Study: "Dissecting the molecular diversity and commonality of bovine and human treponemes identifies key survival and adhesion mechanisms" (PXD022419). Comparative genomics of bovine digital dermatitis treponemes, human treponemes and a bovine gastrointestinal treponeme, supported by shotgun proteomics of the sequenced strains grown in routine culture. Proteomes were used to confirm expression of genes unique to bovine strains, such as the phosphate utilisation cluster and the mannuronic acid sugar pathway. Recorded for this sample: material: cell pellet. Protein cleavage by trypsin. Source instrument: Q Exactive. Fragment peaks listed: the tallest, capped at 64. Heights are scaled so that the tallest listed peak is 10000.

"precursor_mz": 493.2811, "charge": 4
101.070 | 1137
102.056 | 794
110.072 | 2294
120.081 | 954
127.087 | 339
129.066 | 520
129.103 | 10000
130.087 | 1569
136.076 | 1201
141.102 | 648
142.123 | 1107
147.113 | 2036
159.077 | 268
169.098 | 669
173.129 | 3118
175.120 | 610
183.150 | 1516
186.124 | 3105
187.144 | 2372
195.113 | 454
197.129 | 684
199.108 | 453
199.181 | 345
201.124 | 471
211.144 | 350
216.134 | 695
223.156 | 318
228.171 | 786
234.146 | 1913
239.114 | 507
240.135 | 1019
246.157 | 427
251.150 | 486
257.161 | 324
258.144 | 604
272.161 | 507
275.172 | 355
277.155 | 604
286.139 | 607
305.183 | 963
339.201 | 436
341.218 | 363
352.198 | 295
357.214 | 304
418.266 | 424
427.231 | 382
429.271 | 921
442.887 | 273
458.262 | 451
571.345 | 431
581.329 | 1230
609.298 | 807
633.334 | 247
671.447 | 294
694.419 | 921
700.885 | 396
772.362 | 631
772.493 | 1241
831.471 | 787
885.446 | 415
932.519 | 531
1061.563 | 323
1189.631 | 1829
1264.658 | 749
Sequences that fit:
* ITVKEPLGAETHLYLASK (prob. 99%)
PTMs: none; Chemical formula: C90H148N22O27; Calculated monoisotopic mass: 1969.0884 Da; Precursor mass error: +3.5 ppm; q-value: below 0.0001; Neutral mass: 1969.095 Da; Residues whose order the peaks leave open: I1-E5, P6-L7, G8-A9
Peaks accounted for:
y1 147.11
y2 234.15
y3 305.18
y4 418.27
y5 581.33
y6 694.42
y7 831.47
y8 932.52
y9 1061.56
y11 1189.63
b5 571.35
y1-18 129.10
y1-17 130.09
y2-18 216.13
y4-17(2+) 201.12
y6-17(2+) 339.20
b2-18 197.13
a2 187.14
internal-LAS 272.16
internal-THL 352.20
internal-VKE 357.21
internal-TVKE 458.26
imm(E) 102.06
imm(H) 110.07
imm(Y) 136.08